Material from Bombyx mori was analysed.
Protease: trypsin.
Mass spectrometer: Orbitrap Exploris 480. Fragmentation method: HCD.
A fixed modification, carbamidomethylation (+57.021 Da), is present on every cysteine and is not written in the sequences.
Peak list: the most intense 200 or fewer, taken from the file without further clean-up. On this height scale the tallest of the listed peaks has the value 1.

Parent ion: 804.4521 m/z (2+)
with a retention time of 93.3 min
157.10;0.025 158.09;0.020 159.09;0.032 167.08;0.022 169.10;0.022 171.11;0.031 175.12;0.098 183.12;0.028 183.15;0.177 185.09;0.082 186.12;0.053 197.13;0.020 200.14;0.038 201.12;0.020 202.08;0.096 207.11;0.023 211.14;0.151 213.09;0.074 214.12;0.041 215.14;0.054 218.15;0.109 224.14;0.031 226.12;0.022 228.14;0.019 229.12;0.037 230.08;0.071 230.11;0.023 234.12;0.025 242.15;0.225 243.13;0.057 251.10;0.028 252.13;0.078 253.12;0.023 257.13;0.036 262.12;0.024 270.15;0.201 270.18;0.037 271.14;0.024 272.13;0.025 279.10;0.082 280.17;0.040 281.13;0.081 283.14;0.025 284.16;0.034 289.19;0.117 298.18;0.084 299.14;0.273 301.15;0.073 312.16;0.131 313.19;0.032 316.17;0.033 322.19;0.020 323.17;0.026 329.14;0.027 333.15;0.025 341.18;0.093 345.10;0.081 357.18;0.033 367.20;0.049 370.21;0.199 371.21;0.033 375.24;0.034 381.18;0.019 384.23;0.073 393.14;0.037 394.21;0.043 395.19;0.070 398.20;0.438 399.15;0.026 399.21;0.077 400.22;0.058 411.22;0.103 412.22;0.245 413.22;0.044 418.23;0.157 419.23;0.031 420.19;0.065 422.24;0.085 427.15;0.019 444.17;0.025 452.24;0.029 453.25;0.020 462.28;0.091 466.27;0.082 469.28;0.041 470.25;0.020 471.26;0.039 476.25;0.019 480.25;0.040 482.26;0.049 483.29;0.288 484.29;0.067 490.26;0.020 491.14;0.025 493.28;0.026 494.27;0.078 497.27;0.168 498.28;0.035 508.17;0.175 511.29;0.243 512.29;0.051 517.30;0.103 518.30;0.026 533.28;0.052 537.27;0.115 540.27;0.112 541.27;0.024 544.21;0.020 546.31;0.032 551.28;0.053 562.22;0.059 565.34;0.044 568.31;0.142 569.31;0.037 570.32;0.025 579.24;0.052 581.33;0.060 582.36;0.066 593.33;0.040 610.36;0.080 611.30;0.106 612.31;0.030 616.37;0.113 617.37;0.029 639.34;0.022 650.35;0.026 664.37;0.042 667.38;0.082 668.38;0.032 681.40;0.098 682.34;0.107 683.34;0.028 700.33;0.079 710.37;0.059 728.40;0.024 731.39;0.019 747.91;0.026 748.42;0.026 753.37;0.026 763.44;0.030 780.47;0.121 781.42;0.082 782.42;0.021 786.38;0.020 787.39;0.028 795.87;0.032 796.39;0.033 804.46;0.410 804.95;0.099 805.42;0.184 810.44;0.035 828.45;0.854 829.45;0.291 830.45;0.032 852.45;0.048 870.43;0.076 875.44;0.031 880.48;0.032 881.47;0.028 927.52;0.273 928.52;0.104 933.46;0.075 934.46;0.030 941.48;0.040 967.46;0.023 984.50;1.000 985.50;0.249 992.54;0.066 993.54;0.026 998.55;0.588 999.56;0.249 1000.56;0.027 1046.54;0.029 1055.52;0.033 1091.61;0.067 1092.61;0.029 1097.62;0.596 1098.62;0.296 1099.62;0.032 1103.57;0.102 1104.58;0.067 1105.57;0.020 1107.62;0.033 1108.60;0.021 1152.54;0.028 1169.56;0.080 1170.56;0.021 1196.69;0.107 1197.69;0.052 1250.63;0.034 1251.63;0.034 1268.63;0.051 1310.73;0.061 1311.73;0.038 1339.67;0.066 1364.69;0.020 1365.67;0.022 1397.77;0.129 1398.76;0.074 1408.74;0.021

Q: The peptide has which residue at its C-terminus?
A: Residue: lysine (K).

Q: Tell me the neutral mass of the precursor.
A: The neutral mass is 1606.890 Da, from (m/z − 1.00728) × 2.

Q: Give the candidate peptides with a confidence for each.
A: LPSNVVAVPDVVEAAK (0.99)

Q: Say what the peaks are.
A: int. PS-CO (157.10) | int. PS-H2O (167.08) | int. VA (171.11) | a2 (183.15) | int. PS (185.09) | int. NV-CO (186.12) | int. VP (197.13) | y2-H2O (200.14) | y2-NH3 (201.12) | int. SN (202.08) | b2 (211.14) | int. PD (213.09) | int. NV (214.12) | y2 (218.15) | int. VE (229.12) | a3 (270.18) | b3-H2O (280.17) | int. PSN-H2O (281.13) | int. SNV-H2O (283.14) | y3 (289.19) | b3 (298.18) | int. PSN (299.14) | int. SNV (301.15) | int. VPD (312.16) | a4 (384.23) | b4-H2O (394.21) | b4-NH3 (395.19) | int. PSNV (398.20) | int. PSNV iso1 (399.21) | y4-H2O (400.22) | int. VPDV (411.22) | b4 (412.22) | y4 (418.23) | y4 iso1 (419.23) | a5 (483.29) | a5 iso1 (484.29) | b5-H2O (493.28) | b5-NH3 (494.27) | int. PSNVV (497.27) | int. PSNVV iso1 (498.28) | b5 (511.29) | b5 iso1 (512.29) | y5 (517.30) | int. PDVVE (540.27) | int. PDVVE iso1 (541.27) | int. PSNVVA (568.31) | int. PSNVVA iso1 (569.31) | int. PSNVVA iso2 (570.32) | a6 (582.36) | b6-NH3 (593.33) | b6 (610.36) | int. PDVVEA (611.30) | int. PDVVEA iso1 (612.31) | y6 (616.37) | y6 iso1 (617.37) | b7-NH3 (664.37) | b7 (681.40) | y15^2 (747.91) | b8-NH3 (763.44) | b8 (780.47) | y8-H2O (810.44) | y8 (828.45) | y8 iso1 (829.45) | y8 iso2 (830.45) | y9 (927.52) | y9 iso1 (928.52) | b10 (992.54) | b10 iso1 (993.54) | y10 (998.55) | y10 iso1 (999.56) | y10 iso2 (1000.56) | b11 (1091.61) | b11 iso1 (1092.61) | y11 (1097.62) | y11 iso1 (1098.62) | y11 iso2 (1099.62) | y12 (1196.69) | y12 iso1 (1197.69) | y13 (1310.73) | y13 iso1 (1311.73) | y14 (1397.77) | y14 iso1 (1398.76)

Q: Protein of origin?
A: Glycerol-3-phosphate dehydrogenase [NAD(+)] (692517, A0A8R2HLH5), residues 73 to 88 (not unique: other genes encoding it, 2).

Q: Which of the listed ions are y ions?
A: y2, y3, y4, y5, y6, y8, y9, y10, y11, y12, y13, y14 and y15.

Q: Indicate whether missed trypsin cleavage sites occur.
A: None present.

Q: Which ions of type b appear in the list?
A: b2, b3, b4, b5, b6, b7, b8, b10 and b11.